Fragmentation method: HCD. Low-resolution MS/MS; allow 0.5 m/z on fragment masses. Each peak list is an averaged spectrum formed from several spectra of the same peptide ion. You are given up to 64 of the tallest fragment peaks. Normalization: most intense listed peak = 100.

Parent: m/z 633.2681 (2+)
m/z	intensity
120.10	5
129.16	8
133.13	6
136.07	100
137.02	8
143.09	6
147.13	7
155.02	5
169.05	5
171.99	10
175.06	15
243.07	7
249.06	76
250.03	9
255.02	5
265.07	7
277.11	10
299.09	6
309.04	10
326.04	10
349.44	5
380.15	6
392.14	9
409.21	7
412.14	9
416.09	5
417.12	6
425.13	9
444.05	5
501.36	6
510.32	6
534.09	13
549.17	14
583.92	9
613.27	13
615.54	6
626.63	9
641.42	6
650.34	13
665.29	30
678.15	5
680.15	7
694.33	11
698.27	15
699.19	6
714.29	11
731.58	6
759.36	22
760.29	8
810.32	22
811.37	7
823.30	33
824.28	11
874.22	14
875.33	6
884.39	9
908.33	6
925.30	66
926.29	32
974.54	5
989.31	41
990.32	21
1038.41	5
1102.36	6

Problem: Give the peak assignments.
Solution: [(175.06, "y1"), (409.21, "y3"), (613.27, "y5"), (714.29, "y6"), (874.22, "y7"), (989.31, "y8"), (1102.36, "y9"), (277.11, "b2"), (392.14, "b3"), (534.09, "b4-H2O"), (249.06, "a2"), (120.10, "imm. F"), (875.33, "y7 13C"), (990.32, "y8 13C")]

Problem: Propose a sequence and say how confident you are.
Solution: YIDC(+57.02)TGM(+15.99)SFR, probability 99%

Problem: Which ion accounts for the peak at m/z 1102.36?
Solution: m/z 1102.36 is y9: the last 9 residues (IDCTGMSFR), charge 1+.

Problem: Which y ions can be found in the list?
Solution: y1, y3, y5, y6, y7, y8 and y9.

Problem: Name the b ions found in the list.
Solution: b2 and b3.